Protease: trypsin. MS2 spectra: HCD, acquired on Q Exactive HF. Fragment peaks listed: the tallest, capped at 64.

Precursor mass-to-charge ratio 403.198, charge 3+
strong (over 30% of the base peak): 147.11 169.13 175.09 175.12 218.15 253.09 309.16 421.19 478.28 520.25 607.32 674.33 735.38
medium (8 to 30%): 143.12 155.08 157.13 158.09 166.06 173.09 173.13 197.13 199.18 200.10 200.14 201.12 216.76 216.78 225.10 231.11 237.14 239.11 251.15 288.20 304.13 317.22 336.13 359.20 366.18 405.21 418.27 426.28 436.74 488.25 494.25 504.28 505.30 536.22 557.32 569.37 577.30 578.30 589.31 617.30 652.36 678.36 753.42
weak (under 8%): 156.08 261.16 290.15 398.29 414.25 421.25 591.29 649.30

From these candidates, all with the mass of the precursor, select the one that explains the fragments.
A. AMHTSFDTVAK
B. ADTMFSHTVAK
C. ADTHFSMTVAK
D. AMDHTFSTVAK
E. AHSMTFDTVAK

D, AMDHTFSTVAK.

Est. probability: 99%
Matched peaks: y1 at 147.11; a2 at 175.09; y2-H2O at 200.14; y2-NH3 at 201.12; y2 at 218.15; y3 at 317.22; y4 at 418.27; y8-H2O(2+) at 436.74; y9-H2O(2+) at 494.25; y5 at 505.30; y6 at 652.36; y7 at 753.42
Likely also present: AGAEGFVR, 2+, precursor 403.71. Ions: y1 at 175.12; b3 at 200.10; y3 at 421.25; y4 at 478.28; y5 at 607.32; y6 at 678.36; y7 at 735.38